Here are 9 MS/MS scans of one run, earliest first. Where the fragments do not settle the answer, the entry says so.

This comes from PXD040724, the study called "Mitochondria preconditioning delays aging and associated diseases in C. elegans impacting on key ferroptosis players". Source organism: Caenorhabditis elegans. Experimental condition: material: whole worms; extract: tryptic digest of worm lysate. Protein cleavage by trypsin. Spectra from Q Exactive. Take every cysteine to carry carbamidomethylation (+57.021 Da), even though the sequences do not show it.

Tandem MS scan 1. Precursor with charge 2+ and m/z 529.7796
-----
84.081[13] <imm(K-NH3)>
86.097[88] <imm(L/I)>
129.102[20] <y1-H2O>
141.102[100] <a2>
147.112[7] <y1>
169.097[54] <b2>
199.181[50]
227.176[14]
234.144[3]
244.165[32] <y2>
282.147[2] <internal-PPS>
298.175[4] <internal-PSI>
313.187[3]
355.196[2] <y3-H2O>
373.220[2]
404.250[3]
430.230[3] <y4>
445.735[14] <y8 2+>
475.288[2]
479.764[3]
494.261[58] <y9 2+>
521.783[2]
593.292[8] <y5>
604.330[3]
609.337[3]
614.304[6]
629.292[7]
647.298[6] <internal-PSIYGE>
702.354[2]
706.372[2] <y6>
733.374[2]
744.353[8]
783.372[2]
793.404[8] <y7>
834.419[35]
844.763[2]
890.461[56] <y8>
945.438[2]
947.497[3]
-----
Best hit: APPSIYGEPK
Chance of being right: 99%
Molecular formula: C49H75N11O15; Calculated mass: 1057.5444 Da; Protein match: Ig-like domain-containing protein (zig-12, Q21465); Protein's organism: Caenorhabditis elegans; Residues the ladder does not order: G7-E8

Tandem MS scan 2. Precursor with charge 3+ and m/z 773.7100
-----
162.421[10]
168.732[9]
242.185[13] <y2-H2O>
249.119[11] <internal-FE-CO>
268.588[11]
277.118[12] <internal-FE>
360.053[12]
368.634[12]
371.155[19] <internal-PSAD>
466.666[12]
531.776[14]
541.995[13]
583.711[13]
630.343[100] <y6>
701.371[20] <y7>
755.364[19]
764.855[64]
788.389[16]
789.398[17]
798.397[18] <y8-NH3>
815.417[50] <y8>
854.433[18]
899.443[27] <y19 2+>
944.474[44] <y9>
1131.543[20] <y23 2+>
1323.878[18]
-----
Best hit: GTSFEPAKEGGSGAVENAPSADIK
Chance of being right: 90%
Molecular formula: C98H155N27O38; Calculated mass: 2318.1026 Da; Protein match: Probable electron transfer flavoprotein subunit alpha, mitochondrial (F27D4.1, Q93615); Protein's organism: Caenorhabditis elegans; Residues the ladder does not order: T2-E5, P6-V15, P19-K24

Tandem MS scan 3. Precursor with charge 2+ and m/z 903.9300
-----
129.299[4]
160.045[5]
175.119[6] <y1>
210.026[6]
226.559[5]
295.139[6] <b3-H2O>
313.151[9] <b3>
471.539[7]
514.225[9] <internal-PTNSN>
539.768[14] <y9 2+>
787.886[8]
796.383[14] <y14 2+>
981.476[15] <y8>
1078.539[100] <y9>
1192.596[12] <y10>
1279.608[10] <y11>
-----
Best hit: TNPTNSNPPYCSLSVR
Chance of being right: 90%
Molecular formula: C75H119N23O27S; Calculated mass: 1805.8366 Da; Protein match: C-type LECtin (hrg-11.2, Q19853); Protein's organism: Caenorhabditis elegans; Residues the ladder does not order: T1-N2, T4-N5, P9-V15

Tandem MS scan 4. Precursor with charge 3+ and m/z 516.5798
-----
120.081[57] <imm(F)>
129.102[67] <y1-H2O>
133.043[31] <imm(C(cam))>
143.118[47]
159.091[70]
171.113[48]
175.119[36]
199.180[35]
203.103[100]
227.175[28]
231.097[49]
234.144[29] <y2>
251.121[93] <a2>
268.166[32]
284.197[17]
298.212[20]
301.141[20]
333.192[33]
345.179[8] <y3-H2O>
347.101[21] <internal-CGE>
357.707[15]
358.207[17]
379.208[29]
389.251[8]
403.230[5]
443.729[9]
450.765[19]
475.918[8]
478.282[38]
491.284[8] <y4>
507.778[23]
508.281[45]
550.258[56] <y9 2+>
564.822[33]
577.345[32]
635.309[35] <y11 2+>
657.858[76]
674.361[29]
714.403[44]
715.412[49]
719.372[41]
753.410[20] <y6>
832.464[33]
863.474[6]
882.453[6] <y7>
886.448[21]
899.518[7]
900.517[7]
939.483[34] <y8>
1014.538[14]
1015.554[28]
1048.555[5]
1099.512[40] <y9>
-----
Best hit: MFGICGEVYKESK
Chance of being right: 99%
Molecular formula: C68H106N16O21S2; Calculated mass: 1546.7160 Da; Residues the ladder does not order: M1-F2, G3-I4, V8-Y9, K10-E11, S12-K13
Another precursor seems to contribute: TEWLDGKHVVFGR, charge 3, m/z 515.27; its peaks: 175.12 (y1) | 231.10 (b2) | 379.21 (y3) | 577.35 (y5) | 714.40 (y6) | 899.52 (y8)

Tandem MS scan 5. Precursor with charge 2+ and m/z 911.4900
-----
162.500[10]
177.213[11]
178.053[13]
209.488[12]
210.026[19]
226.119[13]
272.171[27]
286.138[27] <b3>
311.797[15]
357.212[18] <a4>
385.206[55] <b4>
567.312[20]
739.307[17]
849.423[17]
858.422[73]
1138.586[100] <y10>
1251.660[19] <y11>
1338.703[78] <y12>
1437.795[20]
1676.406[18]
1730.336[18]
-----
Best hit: LGDVVSISSAQLEYGKR
Chance of being right: 90%
Molecular formula: C79H132N22O27; Calculated mass: 1820.9632 Da; Protein match: Transitional endoplasmic reticulum ATPase homolog 2 (cdc-48.2, P54812); Protein's organism: Caenorhabditis elegans; Residues the ladder does not order: L1-D3, S8-R17

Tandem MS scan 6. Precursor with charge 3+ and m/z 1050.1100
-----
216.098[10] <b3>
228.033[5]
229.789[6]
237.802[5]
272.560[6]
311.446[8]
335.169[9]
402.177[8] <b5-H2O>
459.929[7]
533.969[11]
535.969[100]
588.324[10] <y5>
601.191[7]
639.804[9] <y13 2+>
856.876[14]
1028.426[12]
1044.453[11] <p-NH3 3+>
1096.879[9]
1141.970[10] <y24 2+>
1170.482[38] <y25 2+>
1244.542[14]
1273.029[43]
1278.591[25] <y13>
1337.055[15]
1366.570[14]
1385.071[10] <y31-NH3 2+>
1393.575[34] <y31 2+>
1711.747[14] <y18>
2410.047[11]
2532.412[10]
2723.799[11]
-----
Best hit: TGGFGGGAGFGNNGGNDGFGGDGGFGGGEERGPMK
Chance of being right: 60%
Other candidates: something else (confidence 40%)

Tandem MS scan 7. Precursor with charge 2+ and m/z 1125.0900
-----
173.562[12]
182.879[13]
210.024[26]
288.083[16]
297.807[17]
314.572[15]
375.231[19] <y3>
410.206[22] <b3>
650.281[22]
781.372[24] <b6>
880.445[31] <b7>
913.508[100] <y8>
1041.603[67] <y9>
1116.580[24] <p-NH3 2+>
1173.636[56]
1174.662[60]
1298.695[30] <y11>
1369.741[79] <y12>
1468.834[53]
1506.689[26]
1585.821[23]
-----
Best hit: YVFEIEVAQEKPVNLDTVR
Chance of being right: 90%
Molecular formula: C102H161N25O32; Calculated mass: 2248.1739 Da; Protein match: 26S proteasome non-ATPase regulatory subunit 8 (rpn-12, Q23449); Protein's organism: Caenorhabditis elegans; Residues the ladder does not order: Y1-F3, E4-E6, Q9-E10, P12-D16, T17-R19

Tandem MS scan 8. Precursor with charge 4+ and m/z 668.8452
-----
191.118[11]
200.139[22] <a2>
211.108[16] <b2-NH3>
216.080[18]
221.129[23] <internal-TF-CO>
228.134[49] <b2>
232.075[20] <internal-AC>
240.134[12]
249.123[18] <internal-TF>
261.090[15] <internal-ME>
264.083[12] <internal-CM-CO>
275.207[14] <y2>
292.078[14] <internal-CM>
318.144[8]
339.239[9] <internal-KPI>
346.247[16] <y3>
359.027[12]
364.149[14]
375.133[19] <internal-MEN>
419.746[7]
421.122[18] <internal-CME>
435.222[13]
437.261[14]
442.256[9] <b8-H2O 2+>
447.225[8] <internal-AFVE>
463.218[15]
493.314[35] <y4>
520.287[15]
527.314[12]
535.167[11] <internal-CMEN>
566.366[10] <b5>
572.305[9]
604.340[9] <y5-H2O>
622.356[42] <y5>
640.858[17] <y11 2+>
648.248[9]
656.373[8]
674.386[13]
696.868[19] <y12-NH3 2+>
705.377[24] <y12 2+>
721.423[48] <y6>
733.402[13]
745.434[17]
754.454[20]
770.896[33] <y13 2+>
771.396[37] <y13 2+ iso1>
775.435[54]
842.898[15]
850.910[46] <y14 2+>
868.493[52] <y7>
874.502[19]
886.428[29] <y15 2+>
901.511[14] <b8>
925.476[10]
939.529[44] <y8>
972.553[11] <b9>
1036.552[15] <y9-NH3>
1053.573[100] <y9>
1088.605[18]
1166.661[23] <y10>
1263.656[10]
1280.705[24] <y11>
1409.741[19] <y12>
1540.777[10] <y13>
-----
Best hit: VQKPISTFACMENINAFVEFAKK
Chance of being right: 99%
Molecular formula: C121H190N30O34S2; Calculated mass: 2671.3502 Da; Protein match: Calponin-homology (CH) domain-containing protein (cpn-3, O01542); Protein's organism: Caenorhabditis elegans; Residues the ladder does not order: V1-Q2, K3-I5, S6-F8

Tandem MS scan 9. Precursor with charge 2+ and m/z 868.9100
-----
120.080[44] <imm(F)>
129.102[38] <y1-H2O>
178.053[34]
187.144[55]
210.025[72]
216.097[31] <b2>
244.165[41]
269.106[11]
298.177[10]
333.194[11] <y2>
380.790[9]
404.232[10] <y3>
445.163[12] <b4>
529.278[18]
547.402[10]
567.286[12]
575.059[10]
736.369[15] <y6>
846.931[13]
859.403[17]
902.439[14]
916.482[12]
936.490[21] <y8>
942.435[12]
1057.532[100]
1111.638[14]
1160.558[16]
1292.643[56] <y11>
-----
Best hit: NTDNPMQSLNAFAWK
Chance of being right: 90%
Molecular formula: C76H113N21O24S; Calculated mass: 1735.7988 Da; Protein match: Phosphatidylinositol-3,5-bisphosphate 3-phosphatase MTMR3 (mtm-3, Q22712); Protein's organism: Caenorhabditis elegans; Residues the ladder does not order: N1-T2, D3-N4, P5-Q7, S8-L9, N10-F12, W14-K15